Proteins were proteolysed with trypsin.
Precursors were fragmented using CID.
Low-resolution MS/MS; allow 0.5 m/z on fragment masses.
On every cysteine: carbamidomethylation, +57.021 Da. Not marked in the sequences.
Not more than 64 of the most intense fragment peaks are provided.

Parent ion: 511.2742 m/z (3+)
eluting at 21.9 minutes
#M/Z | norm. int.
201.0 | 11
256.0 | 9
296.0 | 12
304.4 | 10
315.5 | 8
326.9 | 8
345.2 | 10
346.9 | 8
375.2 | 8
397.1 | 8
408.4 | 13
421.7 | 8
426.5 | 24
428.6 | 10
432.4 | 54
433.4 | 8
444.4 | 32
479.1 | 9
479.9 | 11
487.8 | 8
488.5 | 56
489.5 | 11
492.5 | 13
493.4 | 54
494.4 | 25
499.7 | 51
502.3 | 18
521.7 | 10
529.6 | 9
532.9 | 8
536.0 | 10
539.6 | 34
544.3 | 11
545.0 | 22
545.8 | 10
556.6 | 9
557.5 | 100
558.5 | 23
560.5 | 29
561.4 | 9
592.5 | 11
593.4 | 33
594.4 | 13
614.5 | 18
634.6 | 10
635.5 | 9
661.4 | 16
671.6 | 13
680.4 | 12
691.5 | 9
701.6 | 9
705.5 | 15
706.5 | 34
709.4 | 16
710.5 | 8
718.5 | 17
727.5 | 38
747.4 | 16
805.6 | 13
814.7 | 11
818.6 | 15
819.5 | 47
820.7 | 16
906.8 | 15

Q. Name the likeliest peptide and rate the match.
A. {"ATTAVIGLSGTQGAER": "99%"}

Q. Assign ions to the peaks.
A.
mz,ion
304.4,y2
432.4,y4
560.5,y5
661.4,y6
718.5,y7
488.5,y10^2
545.0,y11^2
444.4,b5
557.5,b6
614.5,b7
727.5,b8
814.7,b9
539.6,b6-H2O
433.4,y4 isotope
558.5,b6 isotope
561.4,y5 isotope